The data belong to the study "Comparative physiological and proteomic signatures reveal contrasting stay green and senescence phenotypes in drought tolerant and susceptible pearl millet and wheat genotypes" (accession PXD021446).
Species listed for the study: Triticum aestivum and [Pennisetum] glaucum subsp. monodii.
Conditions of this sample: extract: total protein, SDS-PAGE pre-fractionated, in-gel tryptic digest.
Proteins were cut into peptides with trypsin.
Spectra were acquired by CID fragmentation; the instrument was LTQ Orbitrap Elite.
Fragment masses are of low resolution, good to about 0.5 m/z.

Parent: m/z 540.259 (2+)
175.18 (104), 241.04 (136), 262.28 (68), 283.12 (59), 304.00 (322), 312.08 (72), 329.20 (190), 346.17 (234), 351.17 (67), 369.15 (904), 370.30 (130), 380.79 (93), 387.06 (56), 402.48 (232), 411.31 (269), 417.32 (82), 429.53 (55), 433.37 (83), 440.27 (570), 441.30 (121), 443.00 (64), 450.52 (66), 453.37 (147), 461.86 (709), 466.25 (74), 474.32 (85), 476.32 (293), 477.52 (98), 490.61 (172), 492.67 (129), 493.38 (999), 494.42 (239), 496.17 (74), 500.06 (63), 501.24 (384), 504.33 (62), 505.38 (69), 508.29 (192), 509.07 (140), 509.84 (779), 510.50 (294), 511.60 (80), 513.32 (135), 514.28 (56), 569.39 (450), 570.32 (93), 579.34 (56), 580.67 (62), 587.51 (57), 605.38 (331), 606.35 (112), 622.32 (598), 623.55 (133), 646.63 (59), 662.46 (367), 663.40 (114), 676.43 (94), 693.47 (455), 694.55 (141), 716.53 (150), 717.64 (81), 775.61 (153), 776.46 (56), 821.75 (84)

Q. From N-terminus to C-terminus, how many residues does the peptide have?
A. Residues: 8.

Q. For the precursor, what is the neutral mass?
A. Take the m/z, subtract 1.00728, multiply what remains by 2, and you get 1078.503 Da.

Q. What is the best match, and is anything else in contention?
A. EEQAEFK[+43.0058]R, 90%

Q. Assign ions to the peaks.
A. 175.18 y1 +R, 346.17 y2 +K[+43.0058], 493.38 y3 +F, 622.32 y4 +E, 693.47 y5 +A, 411.31 y6²⁺ +Q, 387.06 b3 +EEQ, 329.20 y2-NH3, 676.43 y5-NH3, 241.04 b2-H2O, 369.15 b3-H2O, 440.27 b4-H2O, 441.30 b4-H2O M+1, 494.42 y3 M+1, 694.55 y5 M+1

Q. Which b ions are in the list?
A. b3.